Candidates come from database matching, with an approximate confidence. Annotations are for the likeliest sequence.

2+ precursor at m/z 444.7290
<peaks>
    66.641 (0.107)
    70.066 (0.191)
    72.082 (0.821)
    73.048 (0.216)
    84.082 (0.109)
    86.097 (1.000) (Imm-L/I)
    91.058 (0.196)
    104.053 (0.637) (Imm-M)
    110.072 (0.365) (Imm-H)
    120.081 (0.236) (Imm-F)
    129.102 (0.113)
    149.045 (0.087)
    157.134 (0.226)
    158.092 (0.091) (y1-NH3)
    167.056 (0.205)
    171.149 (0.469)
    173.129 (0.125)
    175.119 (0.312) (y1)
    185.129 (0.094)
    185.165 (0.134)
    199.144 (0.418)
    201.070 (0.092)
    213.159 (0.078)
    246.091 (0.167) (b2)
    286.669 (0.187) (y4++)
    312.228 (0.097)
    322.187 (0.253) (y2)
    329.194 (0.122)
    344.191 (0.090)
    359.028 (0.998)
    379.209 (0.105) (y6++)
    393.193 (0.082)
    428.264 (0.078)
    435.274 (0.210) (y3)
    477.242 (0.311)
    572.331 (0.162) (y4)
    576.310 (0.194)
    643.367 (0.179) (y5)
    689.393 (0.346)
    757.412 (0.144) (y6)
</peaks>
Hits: {"MNAHIFR": "99%"}
Monoisotopic mass: 887.4436 Da
Precursor error: -0.2 ppm
Intensity explained: 40%
Backbone bonds with an ion: 6 of 6
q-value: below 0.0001
Protein match: Phosphomannomutase/phosphoglucomutase (algC, Q1CYA1)
Location: 1-7
Apparently also in the isolation window: VVLVTGGSR (2+, m/z 444.27): 199.144 = b2, 312.228 = b3, 477.242 = y5, 576.310 = y6, 689.393 = y7

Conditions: Sample origin: Myxococcus xanthus DK 1622. Protease used: trypsin. Acquisition instrument: Q Exactive.